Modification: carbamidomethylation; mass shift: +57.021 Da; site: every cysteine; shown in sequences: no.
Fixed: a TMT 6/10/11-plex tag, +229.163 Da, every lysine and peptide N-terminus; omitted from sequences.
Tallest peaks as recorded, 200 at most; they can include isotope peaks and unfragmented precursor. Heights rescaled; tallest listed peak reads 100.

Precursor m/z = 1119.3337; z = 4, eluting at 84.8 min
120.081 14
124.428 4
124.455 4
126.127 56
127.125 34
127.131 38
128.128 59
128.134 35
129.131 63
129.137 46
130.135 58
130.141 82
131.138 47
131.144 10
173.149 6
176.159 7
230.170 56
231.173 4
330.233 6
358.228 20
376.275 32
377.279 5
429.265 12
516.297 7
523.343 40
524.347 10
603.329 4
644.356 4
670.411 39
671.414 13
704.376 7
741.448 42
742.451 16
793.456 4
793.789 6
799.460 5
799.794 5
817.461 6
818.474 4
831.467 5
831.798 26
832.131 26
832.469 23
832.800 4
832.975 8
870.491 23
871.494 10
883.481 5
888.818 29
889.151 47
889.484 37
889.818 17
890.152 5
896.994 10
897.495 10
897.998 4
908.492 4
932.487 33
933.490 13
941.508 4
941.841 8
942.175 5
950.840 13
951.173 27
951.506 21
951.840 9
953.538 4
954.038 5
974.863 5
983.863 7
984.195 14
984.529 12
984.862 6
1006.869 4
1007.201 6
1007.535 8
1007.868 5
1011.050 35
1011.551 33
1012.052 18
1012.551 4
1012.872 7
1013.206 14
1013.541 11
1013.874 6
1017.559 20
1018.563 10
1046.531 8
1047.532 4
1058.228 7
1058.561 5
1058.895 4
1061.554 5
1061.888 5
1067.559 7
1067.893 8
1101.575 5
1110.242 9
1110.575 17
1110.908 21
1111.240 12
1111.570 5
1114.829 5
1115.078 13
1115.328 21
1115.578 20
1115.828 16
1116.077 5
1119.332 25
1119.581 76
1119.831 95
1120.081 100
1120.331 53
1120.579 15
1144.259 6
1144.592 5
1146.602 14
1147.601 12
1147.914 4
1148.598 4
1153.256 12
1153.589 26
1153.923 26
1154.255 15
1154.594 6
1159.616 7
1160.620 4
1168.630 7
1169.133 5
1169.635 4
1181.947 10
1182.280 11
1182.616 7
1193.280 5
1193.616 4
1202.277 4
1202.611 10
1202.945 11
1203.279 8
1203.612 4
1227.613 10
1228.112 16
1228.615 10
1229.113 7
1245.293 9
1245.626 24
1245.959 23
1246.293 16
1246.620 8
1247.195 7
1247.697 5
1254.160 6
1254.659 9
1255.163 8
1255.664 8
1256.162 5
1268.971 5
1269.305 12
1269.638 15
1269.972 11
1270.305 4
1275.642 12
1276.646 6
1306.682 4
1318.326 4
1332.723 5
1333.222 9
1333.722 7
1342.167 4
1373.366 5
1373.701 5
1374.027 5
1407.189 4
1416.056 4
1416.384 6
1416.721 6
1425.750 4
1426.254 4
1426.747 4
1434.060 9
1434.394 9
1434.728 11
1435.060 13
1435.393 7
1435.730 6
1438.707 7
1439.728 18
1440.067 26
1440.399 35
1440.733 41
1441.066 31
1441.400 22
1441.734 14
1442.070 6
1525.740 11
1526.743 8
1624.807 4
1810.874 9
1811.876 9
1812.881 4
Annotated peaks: [(1120.081, "parent⁴⁺+3i"), (1119.831, "parent⁴⁺+2i"), (130.141, "reporter ion"), (1119.581, "parent⁴⁺+i"), (129.131, "reporter ion"), (128.128, "reporter ion"), (130.135, "reporter ion"), (230.170, "intact tag"), (126.127, "reporter ion"), (131.138, "reporter ion"), (889.151, "b18³⁺+i"), (129.137, "reporter ion"), (741.448, "y4"), (523.343, "y2"), (670.411, "y3"), (127.131, "reporter ion"), (889.484, "b18³⁺+2i"), (128.134, "reporter ion"), (1011.050, "b14²⁺"), (127.125, "reporter ion"), (1011.551, "b14²⁺+i"), (932.487, "b7"), (376.275, "y1"), (888.818, "b18³⁺"), (951.173, "b20³⁺+i"), (1153.589, "b25³⁺+i"), (1153.923, "b25³⁺+2i"), (1119.332, "parent⁴⁺"), (1245.626, "b27³⁺+i"), (1245.959, "b27³⁺+2i"), (870.491, "y5"), (951.506, "b20³⁺+2i"), (1110.908, "b24³⁺+2i"), (1115.328, "parent-NH3⁴⁺+i"), (1115.578, "parent-NH3⁴⁺+2i"), (358.228, "b1"), (1017.559, "y6"), (1012.052, "b14²⁺+2i"), (1110.575, "b24³⁺+i"), (889.818, "b18³⁺+3i"), (742.451, "y4+i"), (1246.293, "b27³⁺+3i"), (1228.112, "y17²⁺+i"), (1115.828, "parent-NH3⁴⁺+3i"), (1269.638, "b28³⁺+2i"), (1154.255, "b25³⁺+3i"), (1146.602, "y7"), (984.195, "b21³⁺+i"), (1013.206, "b22³⁺+i"), (120.081, "immonium F"), (671.414, "y3+i"), (933.490, "b7+i"), (950.840, "b20³⁺"), (1115.078, "parent-NH3⁴⁺"), (1153.256, "b25³⁺"), (429.265, "b2"), (1147.601, "y7+i"), (1111.240, "b24³⁺+3i"), (1269.305, "b28³⁺+i"), (1275.642, "y8"), (984.529, "b21³⁺+2i"), (1013.541, "b22³⁺+2i"), (1269.972, "b28³⁺+3i"), (1202.945, "b26³⁺+2i"), (1525.740, "y10"), (871.494, "y5+i"), (1018.563, "y6+i"), (896.994, "b12²⁺"), (1227.613, "y17²⁺"), (897.495, "b12²⁺+i"), (1228.615, "y17²⁺+2i"), (524.347, "y2+i"), (131.144, "reporter ion"), (1202.611, "b26³⁺+i"), (1245.293, "b27³⁺"), (1110.242, "b24³⁺"), (951.840, "b20³⁺+3i"), (1811.876, "y13+i"), (1810.874, "y13"), (1333.222, "b18²⁺+i"), (1046.531, "b8"), (1526.743, "y10+i"), (1203.279, "b26³⁺+3i"), (1012.872, "b22³⁺"), (1159.616, "b9"), (983.863, "b21³⁺"), (1333.722, "b18²⁺+2i"), (704.376, "b5"), (1438.707, "y9"), (516.297, "b3"), (1229.113, "y17²⁺+3i"), (330.233, "a1"), (1276.646, "y8+i"), (793.789, "b15³⁺+i"), (984.862, "b21³⁺+3i"), (817.461, "b6"), (1013.874, "b22³⁺+3i"), (831.467, "b16³⁺"), (1268.971, "b28³⁺"), (1332.723, "b18²⁺"), (377.279, "y1+i"), (1114.829, "parent-H2O⁴⁺"), (954.038, "b13²⁺+i"), (603.329, "b4"), (1047.532, "b8+i"), (953.538, "b13²⁺"), (1812.881, "y13+2i"), (1426.254, "b20²⁺+i"), (1012.551, "b14²⁺+3i"), (1306.682, "b10"), (1148.598, "y7+2i"), (1160.620, "b9+i"), (1202.277, "b26³⁺"), (793.456, "b15³⁺"), (897.998, "b12²⁺+2i"), (1425.750, "b20²⁺"), (231.173, "intact tag+i"), (1624.807, "y11"), (1426.747, "b20²⁺+2i"), (644.356, "int DKNG")]
Match: QASSTLDNLFKELDKNGDGEVSYEEFEAFFK
Confidence: 99%
Modified residues: only the fixed ones
Monoisotopic mass: 4473.3039 Da
Explained intensity: 75%
Backbone bonds with an ion: 27 of 30
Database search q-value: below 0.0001
Protein match: Protein S100 (S100g, Q91XG5)
Residues whose order the peaks leave open: K11-E12, G17-D18, G19-E20

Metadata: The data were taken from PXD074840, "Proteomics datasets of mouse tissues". Sample origin: Mus musculus. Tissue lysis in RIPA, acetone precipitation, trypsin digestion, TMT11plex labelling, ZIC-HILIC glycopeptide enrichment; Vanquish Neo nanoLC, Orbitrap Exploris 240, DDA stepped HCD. Sample conditions: strain: C57BL/6N; sex: male and female mixed in TMT set. The peptides result from digestion with trypsin. Instrument: Orbitrap Exploris 240 (fragmentation by HCD).